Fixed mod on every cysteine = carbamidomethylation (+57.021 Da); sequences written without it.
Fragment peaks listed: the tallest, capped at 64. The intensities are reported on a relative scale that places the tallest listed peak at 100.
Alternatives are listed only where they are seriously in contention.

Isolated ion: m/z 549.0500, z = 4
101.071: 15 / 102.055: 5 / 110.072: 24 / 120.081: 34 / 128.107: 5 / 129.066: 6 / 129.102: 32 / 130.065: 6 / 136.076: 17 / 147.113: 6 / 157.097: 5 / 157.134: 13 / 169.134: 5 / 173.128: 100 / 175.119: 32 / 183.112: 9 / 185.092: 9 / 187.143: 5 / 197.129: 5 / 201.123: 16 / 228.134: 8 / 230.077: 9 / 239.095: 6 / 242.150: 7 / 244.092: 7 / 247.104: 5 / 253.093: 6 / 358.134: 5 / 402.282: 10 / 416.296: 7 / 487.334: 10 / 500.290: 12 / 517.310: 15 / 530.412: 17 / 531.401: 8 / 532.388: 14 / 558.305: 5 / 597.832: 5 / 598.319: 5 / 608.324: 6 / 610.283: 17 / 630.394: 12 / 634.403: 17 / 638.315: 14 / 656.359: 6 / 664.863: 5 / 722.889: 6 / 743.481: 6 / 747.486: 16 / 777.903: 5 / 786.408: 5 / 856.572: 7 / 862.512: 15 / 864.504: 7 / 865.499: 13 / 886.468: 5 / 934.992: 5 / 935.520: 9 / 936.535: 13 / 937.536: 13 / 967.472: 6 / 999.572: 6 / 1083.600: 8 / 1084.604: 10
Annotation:
| m/z | ion |
|---|---|
| 175.119 | y_1 +R |
| 416.296 | y_3 +IK |
| 487.334 | y_4 +A |
| 634.403 | y_5 +F |
| 747.486 | y_6 +L |
| 862.512 | y_7 +D |
| 999.572 | y_8 +H |
| 500.290 | y_8^2 |
| 608.324 | y_10^2 +TD |
| 664.863 | y_11^2 +L |
| 786.408 | y_13^2 +QD |
| 886.468 | y_15^2 +SI |
| 934.992 | y_16^2 +P |
| 129.066 | b_2 +GA |
| 228.134 | b_3 +V |
| 656.359 | y_11-17^2 |
| 777.903 | y_13-17^2 |
| 101.071 | a_2 |
| 638.315 | int(PPSIQD) |
| 110.072 | imm. H |
| 120.081 | imm. F |
Top hit: GAVPPSIQDLTDHDLFAIKR (confidence 99%)
Modified residues: none | Elemental formula: C98H157N27O30 | Calculated mass: 2192.1590 Da | Mass error: +5.4 ppm | Source protein: Splicing factor, arginine/serine-rich 19 (SCAF1, Q9H7N4) | Position in protein: 684-703 | Measured neutral mass: 2192.171 Da | Residues the ladder does not order: G1-A2, S6-I7, Q8-D9, T11-D12, I18-K19

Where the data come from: Organism(s): Homo sapiens. Conditions of this sample: material: peripheral blood mononuclear cells; treatment: inflammatory stimulation plus dexamethasone; extract: nuclear proteins; method: Q Exactive LC-MS/MS. Cleaved with trypsin. Fragmented using HCD.